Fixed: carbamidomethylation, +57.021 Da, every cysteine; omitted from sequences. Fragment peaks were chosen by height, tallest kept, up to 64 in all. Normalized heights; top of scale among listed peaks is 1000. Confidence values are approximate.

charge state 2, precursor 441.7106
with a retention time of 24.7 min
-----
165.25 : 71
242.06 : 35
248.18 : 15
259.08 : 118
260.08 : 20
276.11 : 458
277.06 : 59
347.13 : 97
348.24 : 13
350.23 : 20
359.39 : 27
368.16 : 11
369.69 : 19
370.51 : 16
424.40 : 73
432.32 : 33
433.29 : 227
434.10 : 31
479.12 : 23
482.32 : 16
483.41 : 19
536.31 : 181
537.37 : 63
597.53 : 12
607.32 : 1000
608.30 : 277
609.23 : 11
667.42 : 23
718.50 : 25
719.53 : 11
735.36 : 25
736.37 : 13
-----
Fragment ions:
479.12 y5
536.31 y6
607.32 y7
735.36 y8
276.11 b2
347.13 b3
259.08 b2-NH3
248.18 a2
537.37 y6 iso1
608.30 y7 iso1
Peptide candidates:
1) FQAGGSGMK (0.99)
Modified residues: none; Elemental formula: C37H59N11O12S; Precursor error: +0.1 ppm; Bonds covered: 4 of 8; Taxon: Thermaerobacillus caldiproteolyticus; Measured neutral mass: 881.407 Da

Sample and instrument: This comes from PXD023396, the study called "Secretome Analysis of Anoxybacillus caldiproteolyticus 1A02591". The sample is from Thermaerobacillus caldiproteolyticus. Conditions of this sample: strain: 1A02591; material: culture supernatant (secretome); medium: casein medium (0.3% casein, 0.2% yeast extract, artificial seawater, pH 7.5); time: 12 h growth at 55°C; extract: TCA/acetone precipitated proteins, trypsin digest; genome: JAEILW000000000. The proteins underwent trypsin digestion. Spectra from LTQ Orbitrap Elite, fragmentation method CID. Fragment m/z values are accurate only to about 0.5.